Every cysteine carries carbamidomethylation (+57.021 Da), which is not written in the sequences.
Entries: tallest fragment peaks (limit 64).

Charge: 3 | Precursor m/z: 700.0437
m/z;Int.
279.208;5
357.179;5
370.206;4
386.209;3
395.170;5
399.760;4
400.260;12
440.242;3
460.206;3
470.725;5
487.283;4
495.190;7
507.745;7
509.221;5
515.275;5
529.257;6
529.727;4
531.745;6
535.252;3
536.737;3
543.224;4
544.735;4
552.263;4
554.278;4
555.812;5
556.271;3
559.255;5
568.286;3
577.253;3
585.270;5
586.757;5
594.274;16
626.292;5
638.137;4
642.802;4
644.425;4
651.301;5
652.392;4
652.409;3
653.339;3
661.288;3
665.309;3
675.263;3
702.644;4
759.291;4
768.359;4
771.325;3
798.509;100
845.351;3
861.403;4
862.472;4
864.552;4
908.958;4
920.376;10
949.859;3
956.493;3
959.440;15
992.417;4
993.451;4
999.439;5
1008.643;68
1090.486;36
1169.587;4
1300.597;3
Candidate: AVSGTVSDNAGMPLPGVSVLVK
Assignment confidence: 60%
Other possibilities: none
Observed mass: 2097.109 Da
Marked peaks: y6+ at 644.425 | y8+ at 798.509 | y8++ at 399.760 | y10+ at 1008.643 | b6+ at 515.275 | b11+ at 959.440 | b12+ at 1090.486 | b14+ at 1300.597 | a6+ at 487.283

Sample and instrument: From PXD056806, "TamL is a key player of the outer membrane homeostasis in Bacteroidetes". The sample was sourced from Flavobacterium johnsoniae. Experimental condition: medium: CYE medium. Proteins were digested with trypsin. What were the spectra measured on? timsTOF Pro.